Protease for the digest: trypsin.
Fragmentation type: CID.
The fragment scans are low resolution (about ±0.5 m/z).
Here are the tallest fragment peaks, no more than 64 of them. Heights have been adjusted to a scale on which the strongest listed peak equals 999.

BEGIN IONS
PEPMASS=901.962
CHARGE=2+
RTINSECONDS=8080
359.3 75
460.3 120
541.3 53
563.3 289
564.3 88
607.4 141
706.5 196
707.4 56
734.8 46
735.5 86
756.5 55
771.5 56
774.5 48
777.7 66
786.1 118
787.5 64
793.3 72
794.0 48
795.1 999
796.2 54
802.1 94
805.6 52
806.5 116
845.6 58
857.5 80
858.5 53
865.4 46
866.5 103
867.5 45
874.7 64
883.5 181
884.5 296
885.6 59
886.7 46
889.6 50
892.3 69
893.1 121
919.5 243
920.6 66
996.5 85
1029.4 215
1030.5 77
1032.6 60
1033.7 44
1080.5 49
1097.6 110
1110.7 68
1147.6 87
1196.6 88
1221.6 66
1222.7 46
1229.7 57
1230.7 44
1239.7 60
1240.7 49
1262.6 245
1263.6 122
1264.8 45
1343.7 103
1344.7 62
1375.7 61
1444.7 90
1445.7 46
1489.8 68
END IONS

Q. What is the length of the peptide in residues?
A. A total of 16 residues.

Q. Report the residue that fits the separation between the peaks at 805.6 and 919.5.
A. Peak-to-peak difference 113.9; matches asparagine (N), residue mass 114.0.

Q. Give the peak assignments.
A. 359.3: y3 | 460.3: y4 | 607.4: y5 | 706.5: y6 | 805.6: y7 | 919.5: y8 | 1032.6: y9 | 1147.6: y10 | 1262.6: y11 | 1375.7: y12 | 1489.8: y13 | 802.1: y14^2 | 541.3: b5 | 771.5: b7 | 884.5: b8 | 1097.6: b10 | 1196.6: b11 | 1343.7: b12 | 1444.7: b13 | 787.5: y7-H2O | 857.5: y15-H2O^2 | 1080.5: b10-NH3 | 866.5: y15^2 or b8-H2O | 893.1: prec-H2O^2 | 707.4: y6 iso1 | 885.6: b8 iso1 | 920.6: y8 iso1 | 1033.7: y9 iso1 | 1263.6: y11 iso1 | 1344.7: b12 iso1 | 1445.7: b13 iso1

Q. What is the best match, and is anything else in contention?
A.
1. AEINLDDINVVFTPDK | 0.99

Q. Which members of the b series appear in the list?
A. b5, b7, b8, b10, b11, b12 and b13.

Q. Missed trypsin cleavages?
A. There are none.

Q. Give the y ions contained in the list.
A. y3, y4, y5, y6, y7, y8, y9, y10, y11, y12, y13 and y14.

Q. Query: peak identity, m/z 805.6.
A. It is y7 at m/z 805.6: the last 7 residues (VVFTPDK), charge 1+.